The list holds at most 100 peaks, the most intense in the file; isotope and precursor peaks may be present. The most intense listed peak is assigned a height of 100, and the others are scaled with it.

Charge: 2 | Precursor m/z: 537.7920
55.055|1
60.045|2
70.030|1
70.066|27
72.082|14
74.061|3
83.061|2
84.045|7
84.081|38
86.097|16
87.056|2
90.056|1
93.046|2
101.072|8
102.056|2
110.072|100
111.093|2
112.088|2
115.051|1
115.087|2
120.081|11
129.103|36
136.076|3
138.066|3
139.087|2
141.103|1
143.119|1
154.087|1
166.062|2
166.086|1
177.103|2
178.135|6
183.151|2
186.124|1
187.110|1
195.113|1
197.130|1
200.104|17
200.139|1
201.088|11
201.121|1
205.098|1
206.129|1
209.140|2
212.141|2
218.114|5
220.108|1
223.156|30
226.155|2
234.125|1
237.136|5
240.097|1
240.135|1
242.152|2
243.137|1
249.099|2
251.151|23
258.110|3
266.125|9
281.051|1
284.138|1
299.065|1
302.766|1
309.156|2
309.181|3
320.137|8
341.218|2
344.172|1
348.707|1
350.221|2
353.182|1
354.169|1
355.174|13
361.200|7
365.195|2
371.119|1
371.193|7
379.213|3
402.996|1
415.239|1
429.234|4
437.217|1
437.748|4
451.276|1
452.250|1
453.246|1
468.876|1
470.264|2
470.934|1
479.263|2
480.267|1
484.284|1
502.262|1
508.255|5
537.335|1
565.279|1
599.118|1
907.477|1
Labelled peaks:
ion	m/z
imm. V	72.082
imm. E-H2O	84.045
imm. L/I	86.097
y1	90.056
imm. Q	101.072
imm. E	102.056
imm. H	110.072
y2-H2O	200.104
y2-NH3	201.088
int VH-CO	209.140
y2	218.114
a2	223.156
int VH	237.136
int QE-H2O	240.097
int LQ	242.152
int EI	243.137
b2	251.151
int QE	258.110
int HQ	266.125
int IVH	350.221
int LQE-H2O	353.182
y3	355.174
b3-H2O	361.200
int VHQ	365.195
int LQE	371.193
b3	379.213
b7++	429.234
y4-NH3	437.217
int QEIV	470.264
int EIVH	479.263
int EIVH isotope	480.267
b4	508.255
Sequences that fit:
1) HLQEIVHQA [98%]
Mods: none
Formula: C47H75N15O14
Error: +7.1 ppm
Explained intensity: 59%
Protein: Zinc finger FYVE domain-containing protein 26 (ZFYVE26, Q68DK2)
Position in protein: 1745-1753
Protein's organism: Homo sapiens
Neutral mass: 1073.569 Da
Order taken from the database: H1-L2, I5-V6

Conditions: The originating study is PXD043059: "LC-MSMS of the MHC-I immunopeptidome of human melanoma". Taxonomy: Homo sapiens. No protease step here; the peptides were measured undigested. The instrument was orbitrap.